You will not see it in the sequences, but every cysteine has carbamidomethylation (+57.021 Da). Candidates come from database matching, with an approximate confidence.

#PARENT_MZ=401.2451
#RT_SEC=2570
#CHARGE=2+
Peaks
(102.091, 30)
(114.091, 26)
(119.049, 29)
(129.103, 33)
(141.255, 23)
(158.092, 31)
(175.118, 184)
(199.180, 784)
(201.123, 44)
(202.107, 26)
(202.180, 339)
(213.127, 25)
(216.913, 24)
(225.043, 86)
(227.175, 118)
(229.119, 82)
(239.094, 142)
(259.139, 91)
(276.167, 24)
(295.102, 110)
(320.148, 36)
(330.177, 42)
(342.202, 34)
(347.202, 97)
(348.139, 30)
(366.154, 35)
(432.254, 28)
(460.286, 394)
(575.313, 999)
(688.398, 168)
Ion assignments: 175.118 [y1], 276.167 [y2], 347.202 [y3], 460.286 [y4], 575.313 [y5], 688.398 [y6], 227.175 [b2], 342.202 [b3], 158.092 [y1-NH3], 259.139 [y2-NH3], 330.177 [y3-NH3], 199.180 [a2], 201.123 [internal ID-CO], 229.119 [internal ID]
Putative peptide: LIDLATR (probable, 95%); or LLDLATR (outside chance, 5%)
Monoisotopic mass: 800.4756 Da | Precursor mass error: +0.1 ppm | Intensity explained: 75% | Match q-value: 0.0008 | Order not fixed by the main ion series: none

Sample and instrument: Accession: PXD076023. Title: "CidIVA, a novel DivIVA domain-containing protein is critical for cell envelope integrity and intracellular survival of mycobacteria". Sample conditions: organism: Mycobacterium smegmatis; material: cell lysate immunoprecipitate; treatment: anti-FLAG pull-down; time: 12 h growth. Peptides were generated by digestion with trypsin. Spectra were acquired by HCD fragmentation; the instrument was orbitrap.